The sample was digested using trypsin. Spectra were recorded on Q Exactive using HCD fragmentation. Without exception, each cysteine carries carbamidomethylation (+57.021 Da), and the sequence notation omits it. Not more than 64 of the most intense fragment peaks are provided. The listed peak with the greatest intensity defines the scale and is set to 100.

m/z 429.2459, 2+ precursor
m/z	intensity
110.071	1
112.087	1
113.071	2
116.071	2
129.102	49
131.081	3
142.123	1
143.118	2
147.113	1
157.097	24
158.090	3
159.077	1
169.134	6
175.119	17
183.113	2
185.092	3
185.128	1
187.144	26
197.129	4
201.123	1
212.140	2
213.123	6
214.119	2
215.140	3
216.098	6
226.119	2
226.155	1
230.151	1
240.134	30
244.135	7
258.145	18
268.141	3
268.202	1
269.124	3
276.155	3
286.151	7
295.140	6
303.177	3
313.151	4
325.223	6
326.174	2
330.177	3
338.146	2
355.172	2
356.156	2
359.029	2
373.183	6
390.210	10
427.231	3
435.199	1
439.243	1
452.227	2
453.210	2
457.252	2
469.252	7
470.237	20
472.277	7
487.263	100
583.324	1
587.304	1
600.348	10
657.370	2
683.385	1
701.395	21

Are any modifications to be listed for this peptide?
No, nothing to report.

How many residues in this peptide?
It has 8 residues.

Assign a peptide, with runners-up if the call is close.
* GVTIPSQR - near certain

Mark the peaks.
175.119: y1 +R | 303.177: y2 +Q | 390.210: y3 +S | 487.263: y4 +P | 244.135: y4^2+ | 600.348: y5 +I | 701.395: y6 +T | 157.097: b2 +GV | 258.145: b3 +T | 158.090: y1-NH3 | 286.151: y2-NH3 | 373.183: y3-NH3 | 469.252: y4-H2O | 470.237: y4-NH3 | 583.324: y5-NH3 | 240.134: b3-H2O | 129.102: a2 | 230.151: a3 | 183.113: internal-VT-H2O | 185.092: internal-PS | 187.144: internal-TI-CO | 197.129: internal-TI-H2O | 201.123: internal-VT | 215.140: internal-TI | 216.098: internal-SQ | 295.140: internal-PSQ-H2O | 313.151: internal-PSQ | 112.087: imm. R-NH3